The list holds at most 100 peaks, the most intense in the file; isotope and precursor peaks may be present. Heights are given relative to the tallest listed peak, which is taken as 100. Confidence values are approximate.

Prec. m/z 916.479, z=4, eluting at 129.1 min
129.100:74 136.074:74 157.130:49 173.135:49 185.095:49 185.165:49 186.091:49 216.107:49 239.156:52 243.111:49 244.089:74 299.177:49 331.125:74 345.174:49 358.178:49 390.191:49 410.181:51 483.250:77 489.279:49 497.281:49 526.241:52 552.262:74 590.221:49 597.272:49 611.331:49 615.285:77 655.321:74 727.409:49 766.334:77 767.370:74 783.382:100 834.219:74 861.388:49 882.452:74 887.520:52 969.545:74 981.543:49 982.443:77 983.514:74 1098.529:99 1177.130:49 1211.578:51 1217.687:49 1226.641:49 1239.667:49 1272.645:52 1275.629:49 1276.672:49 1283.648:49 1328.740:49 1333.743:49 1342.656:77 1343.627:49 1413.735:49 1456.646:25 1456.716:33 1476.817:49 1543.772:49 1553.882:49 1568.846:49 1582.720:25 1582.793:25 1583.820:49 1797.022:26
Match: DGASPTGQVNAITVLTLLDKLVNMLDTVQENQHK
Certainty: fairly confident
Other possibilities: none
Modified residues: none | Calculated mass: 3661.8985 Da | Explained intensity: 28% | Bond coverage: 11 of 33 | Measured neutral mass: 3661.887 Da | Residues the ladder does not order: D1-A3, P5-I12, T13-V22, E30-K34
Fragment matches: 655.321 y5+, 783.382 y6+, 882.452 y7+, 983.514 y8+, 1098.529 y9+, 1211.578 y10+, 1342.656 y11+, 1456.716 y12+, 1276.672 y22++, 244.089 b3+, 331.125 b4+, 1226.641 b24++, 766.334 y6-NH3+, 483.250 y8-H2O++

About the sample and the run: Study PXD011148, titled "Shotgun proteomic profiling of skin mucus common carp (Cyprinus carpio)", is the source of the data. The specimen is from Cyprinus carpio. Recorded for this sample: material: skin mucus; treatment: Ichthyophthirius multifiliis exposure by cohabitation; time: 1 day post-exposure; group: exposed 1 day. Peptides were produced with trypsin as the protease. The instrument in this experiment was TripleTOF 5600.